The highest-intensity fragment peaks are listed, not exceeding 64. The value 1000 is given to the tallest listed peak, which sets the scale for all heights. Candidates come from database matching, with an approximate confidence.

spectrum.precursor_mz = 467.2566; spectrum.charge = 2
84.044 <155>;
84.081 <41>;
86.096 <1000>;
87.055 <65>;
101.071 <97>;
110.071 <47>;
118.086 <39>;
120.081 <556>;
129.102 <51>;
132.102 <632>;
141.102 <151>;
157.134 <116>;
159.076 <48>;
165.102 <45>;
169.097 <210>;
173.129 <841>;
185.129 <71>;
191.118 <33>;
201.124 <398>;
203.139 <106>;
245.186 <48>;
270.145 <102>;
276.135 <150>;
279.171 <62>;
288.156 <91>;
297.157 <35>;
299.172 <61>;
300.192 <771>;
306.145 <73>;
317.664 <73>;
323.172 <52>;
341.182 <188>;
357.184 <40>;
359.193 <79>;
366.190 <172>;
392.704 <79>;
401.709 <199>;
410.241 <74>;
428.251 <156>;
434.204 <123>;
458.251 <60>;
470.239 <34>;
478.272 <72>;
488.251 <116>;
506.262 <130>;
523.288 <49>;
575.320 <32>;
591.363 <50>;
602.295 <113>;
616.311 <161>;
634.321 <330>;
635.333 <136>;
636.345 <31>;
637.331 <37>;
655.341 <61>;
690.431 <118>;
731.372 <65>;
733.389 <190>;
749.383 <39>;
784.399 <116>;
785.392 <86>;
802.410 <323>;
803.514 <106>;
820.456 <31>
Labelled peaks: 86.10 -> Imm-L/I; 173.13 -> a2; 300.19 -> y3; 132.10 -> y1; 120.08 -> Imm-F; 201.12 -> b2; 634.32 -> b6; 802.41 -> b8; 169.10 -> internal PA; 733.39 -> y7; 341.18 -> b4-H2O; 616.31 -> b6-H2O; 428.25 -> y4; 84.04 -> Imm-Q-NH3; 141.10 -> internal PA-CO; 276.14 -> internal FQ; 506.26 -> b5; 434.20 -> internal SAFQ; 784.40 -> b8-H2O; 488.25 -> b5-H2O; 203.14 -> y2; 270.15 -> b3-H2O; 101.07 -> Imm-Q; 288.16 -> b3; 359.19 -> b4; 410.24 -> y4-H2O; 306.15 -> internal SAF; 185.13 -> y2-H2O; 731.37 -> b7; 458.25 -> precursor-H2O++; 159.08 -> internal SA; 297.16 -> internal QPA; 575.32 -> y5
Interpretation: SLSAFQPAL
Match probability: 99%
Molecular formula: C43H68N10O13
Intensity explained: 78%
Backbone bonds with an ion: 7 of 8
Protein: MAP3K12-binding inhibitory protein 1 (MBIP, Q9NS73)
Location: 62-70
Species: Homo sapiens
Residues whose order the peaks leave open: S1-L2

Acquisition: Material from Homo sapiens was analysed. Recorded for this sample: run type: fraction series; strain: SK-N-MC expressing HLA-A*02:01; material: cells; health: Ewing sarcoma; treatment: interferon gamma; dose: 100 IU/mL; time: 24 h; extract: HLA class I peptides (bb7.2 immunoprecipitation); fraction: 3. Prep note: protease digestion skipped. Mass spectrometer Orbitrap Fusion, fragmentation HCD.